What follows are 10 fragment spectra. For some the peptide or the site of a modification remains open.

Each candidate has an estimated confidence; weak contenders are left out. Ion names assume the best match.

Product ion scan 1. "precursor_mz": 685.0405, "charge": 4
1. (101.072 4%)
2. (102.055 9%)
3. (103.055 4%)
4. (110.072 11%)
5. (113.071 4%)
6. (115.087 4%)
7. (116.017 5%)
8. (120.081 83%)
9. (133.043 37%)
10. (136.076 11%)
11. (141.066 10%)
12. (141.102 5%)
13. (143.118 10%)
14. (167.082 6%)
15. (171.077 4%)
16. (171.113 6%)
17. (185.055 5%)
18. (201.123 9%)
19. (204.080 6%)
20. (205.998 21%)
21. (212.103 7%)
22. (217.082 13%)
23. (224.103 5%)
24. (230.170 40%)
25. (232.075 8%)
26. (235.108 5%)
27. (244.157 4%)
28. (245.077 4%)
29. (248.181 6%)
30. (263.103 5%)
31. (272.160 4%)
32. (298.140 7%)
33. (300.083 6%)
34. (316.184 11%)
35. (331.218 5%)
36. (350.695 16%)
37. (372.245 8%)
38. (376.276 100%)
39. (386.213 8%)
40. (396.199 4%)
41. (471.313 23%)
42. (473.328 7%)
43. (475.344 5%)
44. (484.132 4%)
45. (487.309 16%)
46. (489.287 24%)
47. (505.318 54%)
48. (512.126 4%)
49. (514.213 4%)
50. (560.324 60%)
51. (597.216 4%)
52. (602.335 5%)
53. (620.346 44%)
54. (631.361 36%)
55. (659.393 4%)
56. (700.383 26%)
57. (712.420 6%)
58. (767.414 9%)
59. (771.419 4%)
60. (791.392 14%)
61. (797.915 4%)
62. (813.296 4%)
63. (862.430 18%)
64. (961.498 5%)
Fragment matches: no ion series assigned
Likeliest peptide: no reliable match

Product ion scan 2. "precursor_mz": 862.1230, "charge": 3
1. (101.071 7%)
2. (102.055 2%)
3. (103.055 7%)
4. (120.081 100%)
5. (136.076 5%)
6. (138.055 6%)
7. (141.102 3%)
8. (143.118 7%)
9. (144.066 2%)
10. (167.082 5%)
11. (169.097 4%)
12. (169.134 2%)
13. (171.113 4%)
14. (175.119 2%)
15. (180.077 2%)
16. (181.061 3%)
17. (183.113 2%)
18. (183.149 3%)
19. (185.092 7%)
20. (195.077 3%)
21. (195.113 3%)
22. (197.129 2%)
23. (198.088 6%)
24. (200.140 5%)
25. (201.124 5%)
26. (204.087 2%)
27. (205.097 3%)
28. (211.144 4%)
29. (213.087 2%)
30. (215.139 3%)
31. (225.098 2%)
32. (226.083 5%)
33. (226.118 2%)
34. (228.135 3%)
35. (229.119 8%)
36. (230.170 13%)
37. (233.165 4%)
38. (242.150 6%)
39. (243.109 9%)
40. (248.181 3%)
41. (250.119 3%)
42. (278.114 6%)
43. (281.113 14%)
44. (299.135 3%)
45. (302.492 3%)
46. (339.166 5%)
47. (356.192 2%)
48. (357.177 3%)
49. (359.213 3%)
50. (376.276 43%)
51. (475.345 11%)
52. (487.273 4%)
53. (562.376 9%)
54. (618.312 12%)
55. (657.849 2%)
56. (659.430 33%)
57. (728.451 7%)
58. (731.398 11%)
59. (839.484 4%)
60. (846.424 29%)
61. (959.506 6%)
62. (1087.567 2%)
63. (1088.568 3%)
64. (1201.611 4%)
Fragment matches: no ion series assigned
Likeliest peptide: unknown

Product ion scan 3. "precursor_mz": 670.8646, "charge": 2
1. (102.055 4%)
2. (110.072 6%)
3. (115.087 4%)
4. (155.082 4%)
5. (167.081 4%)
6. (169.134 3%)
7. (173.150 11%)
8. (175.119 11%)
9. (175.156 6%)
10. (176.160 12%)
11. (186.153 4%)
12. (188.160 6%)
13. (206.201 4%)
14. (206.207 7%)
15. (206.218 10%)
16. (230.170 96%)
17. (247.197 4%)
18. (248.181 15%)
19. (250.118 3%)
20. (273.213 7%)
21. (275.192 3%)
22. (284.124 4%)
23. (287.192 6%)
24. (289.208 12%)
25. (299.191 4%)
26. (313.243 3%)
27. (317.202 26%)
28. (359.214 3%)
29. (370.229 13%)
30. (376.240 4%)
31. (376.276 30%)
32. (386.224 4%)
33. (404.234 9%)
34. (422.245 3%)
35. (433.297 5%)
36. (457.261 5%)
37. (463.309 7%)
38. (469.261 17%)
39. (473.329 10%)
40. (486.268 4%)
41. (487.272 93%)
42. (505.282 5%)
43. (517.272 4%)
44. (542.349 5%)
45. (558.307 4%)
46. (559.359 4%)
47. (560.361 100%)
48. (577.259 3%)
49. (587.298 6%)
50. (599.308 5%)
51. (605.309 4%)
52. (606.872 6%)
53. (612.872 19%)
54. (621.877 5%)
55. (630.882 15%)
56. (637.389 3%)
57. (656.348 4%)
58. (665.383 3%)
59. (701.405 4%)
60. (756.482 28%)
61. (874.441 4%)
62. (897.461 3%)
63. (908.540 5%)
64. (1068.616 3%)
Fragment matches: 376.276 (y1 +K[+229.1629]), 463.309 (y2 +S), 560.361 (y3 +P), 756.482 (y5 +PV), 317.202 (b1 +[+229.1629]-S), 404.234 (b2 +S), 542.349 (y3-H2O), 370.229 (y5-NH3^2), 386.224 (b2-H2O), 487.272 (b3-H3PO4), 289.208 (a1), 376.240 (a2), 621.877 (parent-H3PO4^2), 230.170 (intact tag)
Likeliest peptide: [+229.1629]-SST[+79.9663]PVPSK[+229.1629]
Chance of being right: 0.95
Elemental formula: C50[13C]8H100N11[15N]2O20P
Precursor mass error: -0.6 ppm
Bond coverage: 6 of 7

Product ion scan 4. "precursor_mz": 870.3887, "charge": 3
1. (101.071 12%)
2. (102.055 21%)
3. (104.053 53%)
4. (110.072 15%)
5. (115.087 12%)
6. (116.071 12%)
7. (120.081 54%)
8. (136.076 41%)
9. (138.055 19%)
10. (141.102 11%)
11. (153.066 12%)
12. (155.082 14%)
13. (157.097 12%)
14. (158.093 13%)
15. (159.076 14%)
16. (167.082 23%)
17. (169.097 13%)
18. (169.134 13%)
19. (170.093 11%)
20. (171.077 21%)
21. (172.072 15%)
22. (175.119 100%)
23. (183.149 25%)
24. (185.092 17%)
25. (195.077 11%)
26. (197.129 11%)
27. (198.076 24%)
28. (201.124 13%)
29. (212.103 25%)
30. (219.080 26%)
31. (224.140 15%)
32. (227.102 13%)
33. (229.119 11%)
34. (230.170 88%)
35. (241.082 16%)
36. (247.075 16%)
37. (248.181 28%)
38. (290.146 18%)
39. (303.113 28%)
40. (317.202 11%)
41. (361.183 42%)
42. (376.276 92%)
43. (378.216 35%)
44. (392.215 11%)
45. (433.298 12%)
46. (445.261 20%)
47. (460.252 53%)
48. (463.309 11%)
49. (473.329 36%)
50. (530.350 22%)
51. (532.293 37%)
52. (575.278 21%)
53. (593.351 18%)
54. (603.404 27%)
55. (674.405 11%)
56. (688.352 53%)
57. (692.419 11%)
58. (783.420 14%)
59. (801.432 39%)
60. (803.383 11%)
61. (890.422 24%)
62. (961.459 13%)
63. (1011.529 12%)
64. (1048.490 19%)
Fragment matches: no ion series assigned
Likeliest peptide: unassigned

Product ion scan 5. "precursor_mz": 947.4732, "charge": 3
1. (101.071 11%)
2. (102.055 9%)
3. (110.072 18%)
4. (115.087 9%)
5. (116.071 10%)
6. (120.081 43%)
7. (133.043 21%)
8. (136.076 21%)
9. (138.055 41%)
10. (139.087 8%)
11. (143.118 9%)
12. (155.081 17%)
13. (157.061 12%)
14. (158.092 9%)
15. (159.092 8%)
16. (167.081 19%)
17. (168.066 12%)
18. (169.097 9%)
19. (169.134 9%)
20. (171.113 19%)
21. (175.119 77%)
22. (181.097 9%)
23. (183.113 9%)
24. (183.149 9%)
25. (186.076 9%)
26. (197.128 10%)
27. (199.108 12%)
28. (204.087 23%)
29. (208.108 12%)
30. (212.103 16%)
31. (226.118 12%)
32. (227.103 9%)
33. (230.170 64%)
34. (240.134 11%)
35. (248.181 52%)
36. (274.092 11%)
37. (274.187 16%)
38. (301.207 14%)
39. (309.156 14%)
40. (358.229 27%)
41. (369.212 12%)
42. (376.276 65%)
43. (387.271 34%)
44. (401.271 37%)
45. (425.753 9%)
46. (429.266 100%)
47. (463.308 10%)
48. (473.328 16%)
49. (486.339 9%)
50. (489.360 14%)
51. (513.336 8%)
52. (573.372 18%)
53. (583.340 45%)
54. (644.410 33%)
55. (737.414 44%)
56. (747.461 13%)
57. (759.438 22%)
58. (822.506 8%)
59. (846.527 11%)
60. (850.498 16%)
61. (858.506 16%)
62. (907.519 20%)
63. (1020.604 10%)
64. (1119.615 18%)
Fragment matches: no ion series assigned
Likeliest peptide: not identified

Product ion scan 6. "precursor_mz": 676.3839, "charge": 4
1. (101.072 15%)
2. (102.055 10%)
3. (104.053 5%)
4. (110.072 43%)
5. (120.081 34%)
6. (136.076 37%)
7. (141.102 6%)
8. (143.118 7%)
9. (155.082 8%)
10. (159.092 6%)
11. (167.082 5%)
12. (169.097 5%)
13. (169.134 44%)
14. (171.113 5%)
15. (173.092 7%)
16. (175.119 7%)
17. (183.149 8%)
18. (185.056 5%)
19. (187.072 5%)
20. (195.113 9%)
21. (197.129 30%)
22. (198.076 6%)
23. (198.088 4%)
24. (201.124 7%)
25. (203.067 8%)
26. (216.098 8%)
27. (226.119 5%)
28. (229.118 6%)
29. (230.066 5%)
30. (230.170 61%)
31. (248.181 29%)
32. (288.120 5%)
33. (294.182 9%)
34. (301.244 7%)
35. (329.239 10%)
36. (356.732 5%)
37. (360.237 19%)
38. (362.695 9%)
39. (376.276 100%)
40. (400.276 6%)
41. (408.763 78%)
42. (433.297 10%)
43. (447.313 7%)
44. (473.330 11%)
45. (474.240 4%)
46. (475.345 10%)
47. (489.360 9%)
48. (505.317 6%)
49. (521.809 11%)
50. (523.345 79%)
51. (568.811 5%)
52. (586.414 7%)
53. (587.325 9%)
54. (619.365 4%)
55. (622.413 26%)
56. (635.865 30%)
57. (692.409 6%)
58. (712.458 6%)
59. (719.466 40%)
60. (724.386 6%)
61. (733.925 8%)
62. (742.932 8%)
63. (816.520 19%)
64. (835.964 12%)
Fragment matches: 376.276 (y1 +K[+229.1629]), 523.345 (y2 +F), 622.413 (y3 +V), 719.466 (y4 +P), 360.237 (y4^2), 816.520 (y5 +P), 408.763 (y5^2), 329.239 (b1 +[+229.1629]-V), 521.809 (b7^2), 635.865 (b9^2 +LD), 692.409 (b10^2 +L), 742.932 (b11^2 +T), 835.964 (b13^2 +AD), 733.925 (b11-H2O^2), 301.244 (a1), 155.082 (TA-H2O internal), 169.134 (PV-CO internal), 173.092 (TA internal), 185.056 (DS-H2O internal), 187.072 (AD internal), 195.113 (PP internal), 197.129 (PV internal), 198.088 (SQ-H2O internal), 201.124 (SL internal), 203.067 (DS internal), 216.098 (SQ internal), 226.119 (QP internal), 229.118 (LD internal), 288.120 (TAD internal), 294.182 (PPV internal), 101.072 (immonium Q), 102.055 (immonium E), 120.081 (immonium F), 230.170 (intact tag)
Likeliest peptide: [+229.1629]-VSLERLDLDLTADSQPPVFK[+229.1629] via the M+1 peak
Chance of being right: 0.98
Elemental formula: C116[13C]8H203N27[15N]2O37
Bond coverage: 11 of 19

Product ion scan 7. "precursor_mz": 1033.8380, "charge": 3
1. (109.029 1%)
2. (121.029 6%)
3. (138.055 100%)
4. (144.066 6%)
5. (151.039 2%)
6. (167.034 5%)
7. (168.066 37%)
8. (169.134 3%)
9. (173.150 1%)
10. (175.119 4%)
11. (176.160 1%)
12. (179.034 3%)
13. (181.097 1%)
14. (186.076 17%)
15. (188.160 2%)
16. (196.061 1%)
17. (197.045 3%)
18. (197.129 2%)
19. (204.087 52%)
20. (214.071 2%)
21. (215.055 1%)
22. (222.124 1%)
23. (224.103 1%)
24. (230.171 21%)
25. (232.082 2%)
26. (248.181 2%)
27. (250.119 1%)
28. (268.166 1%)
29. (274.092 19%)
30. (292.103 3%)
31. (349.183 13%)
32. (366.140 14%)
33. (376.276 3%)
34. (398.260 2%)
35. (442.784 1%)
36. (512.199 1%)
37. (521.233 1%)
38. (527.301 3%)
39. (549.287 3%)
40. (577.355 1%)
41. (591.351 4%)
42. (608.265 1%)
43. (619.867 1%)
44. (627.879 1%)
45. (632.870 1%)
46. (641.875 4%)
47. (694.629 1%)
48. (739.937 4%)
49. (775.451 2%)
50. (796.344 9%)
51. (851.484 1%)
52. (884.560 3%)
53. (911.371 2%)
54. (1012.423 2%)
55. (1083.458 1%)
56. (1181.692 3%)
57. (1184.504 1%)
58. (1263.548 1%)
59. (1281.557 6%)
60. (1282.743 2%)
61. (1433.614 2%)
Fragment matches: no ion series assigned
Likeliest peptide: no confident match

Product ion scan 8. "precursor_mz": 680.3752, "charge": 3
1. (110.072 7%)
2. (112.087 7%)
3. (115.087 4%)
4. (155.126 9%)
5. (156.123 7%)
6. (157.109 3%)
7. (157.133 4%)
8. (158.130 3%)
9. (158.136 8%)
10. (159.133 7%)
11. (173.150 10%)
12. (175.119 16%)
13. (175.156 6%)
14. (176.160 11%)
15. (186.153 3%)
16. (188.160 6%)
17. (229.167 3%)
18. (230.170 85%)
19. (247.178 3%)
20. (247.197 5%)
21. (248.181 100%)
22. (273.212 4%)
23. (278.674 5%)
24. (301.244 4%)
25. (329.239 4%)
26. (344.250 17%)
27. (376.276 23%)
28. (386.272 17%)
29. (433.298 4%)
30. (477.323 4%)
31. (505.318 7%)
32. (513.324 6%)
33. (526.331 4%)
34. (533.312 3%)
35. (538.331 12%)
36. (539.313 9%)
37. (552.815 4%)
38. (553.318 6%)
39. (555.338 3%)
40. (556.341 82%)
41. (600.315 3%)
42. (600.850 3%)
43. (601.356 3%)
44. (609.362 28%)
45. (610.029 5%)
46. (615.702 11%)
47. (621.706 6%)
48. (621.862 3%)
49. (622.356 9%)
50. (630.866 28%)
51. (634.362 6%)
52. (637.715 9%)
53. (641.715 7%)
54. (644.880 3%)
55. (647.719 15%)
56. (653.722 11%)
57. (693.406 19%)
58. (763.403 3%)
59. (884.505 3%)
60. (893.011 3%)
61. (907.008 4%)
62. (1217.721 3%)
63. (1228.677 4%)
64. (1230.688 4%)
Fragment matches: 376.276 (y1 +K[+229.1629]), 505.318 (y2 +E), 634.362 (y3 +E), 763.403 (y4 +E), 1217.721 (y6 +PK[+229.1629]), 609.362 (y6^2), 644.880 (y7^2 +A), 693.406 (y8^2 +P), 386.272 (b1 +[+229.1629]-R), 600.850 (y6-NH3^2), 556.341 (b3-H3PO4), 278.674 (b3-H3PO4^2), 647.719 (parent-H3PO4^3), 112.087 (immonium R-NH3), 230.170 (intact tag), 601.356 (y6-NH3^2+i)
Likeliest peptide: [+229.1629]-RST[+79.9663]PAPK[+229.1629]EEEK[+229.1629]
Chance of being right: 0.85
Lower-ranked matches: [+229.1629]-RS[+79.9663]TPAPK[+229.1629]EEEK[+229.1629] (0.10)
Elemental formula: C77[13C]12H151N19[15N]3O29P
Precursor mass error: -1.5 ppm
Bond coverage: 8 of 10

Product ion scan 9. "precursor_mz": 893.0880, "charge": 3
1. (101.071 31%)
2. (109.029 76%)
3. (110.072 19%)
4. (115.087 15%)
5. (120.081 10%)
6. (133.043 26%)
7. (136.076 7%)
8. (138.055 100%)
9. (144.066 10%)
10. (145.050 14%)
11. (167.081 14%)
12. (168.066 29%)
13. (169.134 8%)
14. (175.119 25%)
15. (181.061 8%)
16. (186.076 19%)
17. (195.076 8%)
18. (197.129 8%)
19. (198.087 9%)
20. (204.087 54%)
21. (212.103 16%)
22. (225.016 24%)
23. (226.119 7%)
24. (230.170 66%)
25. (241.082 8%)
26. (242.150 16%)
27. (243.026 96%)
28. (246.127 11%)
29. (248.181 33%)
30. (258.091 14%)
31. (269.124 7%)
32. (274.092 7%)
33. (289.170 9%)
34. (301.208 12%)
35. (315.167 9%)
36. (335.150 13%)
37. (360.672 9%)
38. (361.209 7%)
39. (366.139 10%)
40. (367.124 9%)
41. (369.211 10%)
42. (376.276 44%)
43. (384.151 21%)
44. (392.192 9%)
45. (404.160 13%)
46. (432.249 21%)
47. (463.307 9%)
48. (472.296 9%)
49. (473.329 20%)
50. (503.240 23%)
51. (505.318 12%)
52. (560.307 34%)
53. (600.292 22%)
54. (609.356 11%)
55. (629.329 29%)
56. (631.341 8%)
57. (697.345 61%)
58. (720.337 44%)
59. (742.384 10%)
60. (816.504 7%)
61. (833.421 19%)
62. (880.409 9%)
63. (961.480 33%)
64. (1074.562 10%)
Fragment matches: 175.119 (y1 +R), 335.150 (y2 +C[+57.0215]), 503.240 (y4 +PA), 600.292 (y5 +P), 697.345 (y6 +P), 301.208 (b1 +[+229.1629]-A), 432.249 (b2 +M), 560.307 (b3 +Q), 720.337 (b4 +C[+57.0215]), 833.421 (b5 +I), 961.480 (b6 +Q), 1074.562 (b7 +I), 880.409 (y8-H3PO4), 269.124 (PNG internal), 384.151 (PNGD internal), 101.071 (immonium Q), 133.043 (immonium C(cam)), 230.170 (intact tag)
Likeliest peptide: [+229.1629]-AMQC[+57.0215]IQIPNGDLQNS[+79.9663]PPPAC[+57.0215]R via the M+1 peak
Chance of being right: 0.80
Lower-ranked matches: [+229.1629]-AMQC[+57.0215]IQIPN[+0.9840]GDLQNS[+79.9663]PPPAC[+57.0215]R (0.10)

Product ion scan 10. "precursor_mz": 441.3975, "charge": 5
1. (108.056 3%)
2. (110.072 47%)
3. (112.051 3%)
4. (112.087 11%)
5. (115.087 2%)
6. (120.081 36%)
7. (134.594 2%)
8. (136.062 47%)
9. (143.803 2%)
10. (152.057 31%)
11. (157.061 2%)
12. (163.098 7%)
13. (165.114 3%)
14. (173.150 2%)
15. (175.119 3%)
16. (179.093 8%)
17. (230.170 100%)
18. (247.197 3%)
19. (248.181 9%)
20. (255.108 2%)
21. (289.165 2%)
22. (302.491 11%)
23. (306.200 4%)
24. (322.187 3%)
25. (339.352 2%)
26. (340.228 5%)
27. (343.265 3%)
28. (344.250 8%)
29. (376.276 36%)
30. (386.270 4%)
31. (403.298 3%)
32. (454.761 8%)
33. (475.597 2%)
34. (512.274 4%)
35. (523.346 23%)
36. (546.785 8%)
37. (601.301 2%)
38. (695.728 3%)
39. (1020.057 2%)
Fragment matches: 376.276 (y1 +K[+229.1629]), 523.346 (y2 +F), 340.228 (y3^2 +R), 454.761 (y5^2 +ND), 512.274 (y6^2 +D), 386.270 (b1 +[+229.1629]-R), 546.785 (y7-H3PO4^2), 306.200 (b3-H3PO4^2), 110.072 (immonium H), 112.087 (immonium R-NH3), 120.081 (immonium F), 230.170 (intact tag)
Likeliest peptide: [+229.1629]-RS[+79.9663]RS[+79.9663]HS[+79.9663]DNDRFK[+229.1629]
Chance of being right: 0.99
Elemental formula: C76[13C]8H140N27[15N]2O34P3
Precursor mass error: -1.3 ppm
Bond coverage: 6 of 11

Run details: This sample is of Homo sapiens origin. The instrument in this experiment was Q Exactive.